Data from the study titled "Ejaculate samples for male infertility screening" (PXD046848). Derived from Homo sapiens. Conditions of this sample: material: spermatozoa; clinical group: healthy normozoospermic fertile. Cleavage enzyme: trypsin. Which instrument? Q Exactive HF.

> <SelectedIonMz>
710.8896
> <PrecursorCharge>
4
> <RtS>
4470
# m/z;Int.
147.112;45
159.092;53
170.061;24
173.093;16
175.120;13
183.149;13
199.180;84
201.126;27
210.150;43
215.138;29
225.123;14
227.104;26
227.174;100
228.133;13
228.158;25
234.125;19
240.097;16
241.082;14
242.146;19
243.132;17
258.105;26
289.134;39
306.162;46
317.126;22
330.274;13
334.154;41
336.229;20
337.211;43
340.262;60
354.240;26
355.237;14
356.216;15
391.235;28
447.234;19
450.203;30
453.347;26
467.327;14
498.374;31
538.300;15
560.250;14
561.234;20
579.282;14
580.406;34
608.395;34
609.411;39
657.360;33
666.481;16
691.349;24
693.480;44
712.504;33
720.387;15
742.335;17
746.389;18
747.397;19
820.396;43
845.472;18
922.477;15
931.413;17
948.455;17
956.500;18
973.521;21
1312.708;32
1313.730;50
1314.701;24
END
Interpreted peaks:
| m/z | ion |
|---|---|
| 147.112 | y1 +K |
| 450.203 | y3 +C(+57.02)E(+14.02) |
| 691.349 | y5 +IQ |
| 820.396 | y6 +E |
| 948.455 | y7 +Q |
| 227.174 | b2 +LL |
| 340.262 | b3 +L |
| 453.347 | b4 +L |
| 560.250 | y4-H2O |
| 561.234 | y4-NH3 |
| 931.413 | y7-NH3 |
| 199.180 | a2 |
| 355.237 | internal LLQ |
Assignment: LLLLLQDKDKEVEELLQEIQC(+57.02)E(+14.02)K, probability 0.40
Measured neutral mass: 2839.529 Da